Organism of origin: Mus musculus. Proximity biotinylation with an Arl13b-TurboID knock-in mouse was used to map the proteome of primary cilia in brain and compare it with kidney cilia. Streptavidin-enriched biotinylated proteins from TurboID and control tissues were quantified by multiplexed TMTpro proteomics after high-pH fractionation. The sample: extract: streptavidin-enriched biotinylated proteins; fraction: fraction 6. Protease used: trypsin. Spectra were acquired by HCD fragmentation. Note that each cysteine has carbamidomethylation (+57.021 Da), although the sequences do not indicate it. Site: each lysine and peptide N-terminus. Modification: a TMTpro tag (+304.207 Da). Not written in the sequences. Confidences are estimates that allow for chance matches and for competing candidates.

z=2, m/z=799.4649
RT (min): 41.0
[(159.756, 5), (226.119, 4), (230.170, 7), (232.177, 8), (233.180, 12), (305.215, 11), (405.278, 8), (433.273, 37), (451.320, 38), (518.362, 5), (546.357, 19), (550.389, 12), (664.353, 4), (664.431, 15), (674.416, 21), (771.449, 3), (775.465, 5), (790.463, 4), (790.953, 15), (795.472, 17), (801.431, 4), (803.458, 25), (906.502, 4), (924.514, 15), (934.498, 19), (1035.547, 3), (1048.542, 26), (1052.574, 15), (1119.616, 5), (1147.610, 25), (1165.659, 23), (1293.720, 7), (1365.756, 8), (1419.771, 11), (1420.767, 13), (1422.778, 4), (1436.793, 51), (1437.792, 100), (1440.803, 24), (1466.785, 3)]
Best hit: QLQEMNVK [99%]
Mods: only the fixed ones
Formula: C57[13C]14H122N14[15N]4O20S
Theoretical neutral mass: 1596.9155 Da
Error: -0.1 ppm
Share of listed intensity explained: 58%
Backbone bonds with an ion: 7 of 7
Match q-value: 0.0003
Protein match: Leucine-rich PPR motif-containing protein, mitochondrial (Lrpprc, Q6PB66)
Residues: 609-616
Organism: Mus musculus
Order not fixed by the main ion series: none
Peak assignments:
| m/z | ion |
|---|---|
| 305.215 | cleaved tag |
| 405.278 | a1 |
| 433.273 | b1 |
| 451.320 | y1 |
| 518.362 | a2 |
| 546.357 | b2 |
| 550.389 | y2 |
| 664.431 | y3 |
| 674.416 | b3 |
| 775.465 | a4 |
| 790.463 | precursor-H2O++ |
| 790.953 | precursor-NH3++ |
| 795.472 | y4 |
| 803.458 | b4 |
| 906.502 | y5-H2O |
| 924.514 | y5 |
| 934.498 | b5 |
| 1035.547 | y6-NH3 |
| 1048.542 | b6 |
| 1052.574 | y6 |
| 1119.616 | a7 |
| 1147.610 | b7 |
| 1165.659 | y7 |